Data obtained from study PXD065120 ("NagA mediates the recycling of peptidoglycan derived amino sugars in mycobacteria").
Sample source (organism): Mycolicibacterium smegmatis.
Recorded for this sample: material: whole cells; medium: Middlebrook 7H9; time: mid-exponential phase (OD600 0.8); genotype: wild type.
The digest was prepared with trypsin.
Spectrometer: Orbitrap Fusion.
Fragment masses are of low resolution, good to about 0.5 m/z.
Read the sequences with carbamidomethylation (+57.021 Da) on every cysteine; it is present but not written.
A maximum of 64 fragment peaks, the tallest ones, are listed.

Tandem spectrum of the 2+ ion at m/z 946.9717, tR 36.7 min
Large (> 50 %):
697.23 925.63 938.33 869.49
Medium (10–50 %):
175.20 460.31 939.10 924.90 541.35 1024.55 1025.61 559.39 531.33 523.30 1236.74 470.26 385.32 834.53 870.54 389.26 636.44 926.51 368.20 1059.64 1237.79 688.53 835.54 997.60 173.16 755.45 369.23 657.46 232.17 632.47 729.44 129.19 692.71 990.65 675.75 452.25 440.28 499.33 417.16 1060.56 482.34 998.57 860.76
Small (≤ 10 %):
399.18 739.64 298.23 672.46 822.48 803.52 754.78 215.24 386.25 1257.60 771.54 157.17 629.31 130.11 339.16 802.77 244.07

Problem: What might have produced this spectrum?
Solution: TAVNDRPDTTWHNPLR (prob. 0.99)

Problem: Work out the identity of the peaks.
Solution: {"y1": 175.20, "y3": 385.32, "y4": 499.33, "y5": 636.44, "y6": 822.48, "y8": 1024.55, "y10": 1236.74, "y11++": 697.23, "b2": 173.16, "b4": 386.25, "b6": 657.46, "b8": 869.49, "b11": 1257.60, "y1-H2O": 157.17, "y4-NH3": 482.34, "a3": 244.07, "b4-H2O or y3-NH3": 368.20, "a6 or b11++": 629.31, "p-H2O++": 938.33, "b8 M+1": 870.54, "y10 M+1": 1237.79}

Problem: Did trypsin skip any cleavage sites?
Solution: It has none.

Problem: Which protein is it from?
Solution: Glucose-6-phosphate 1-dehydrogenase (zwf, I7G198), residues 2 to 17.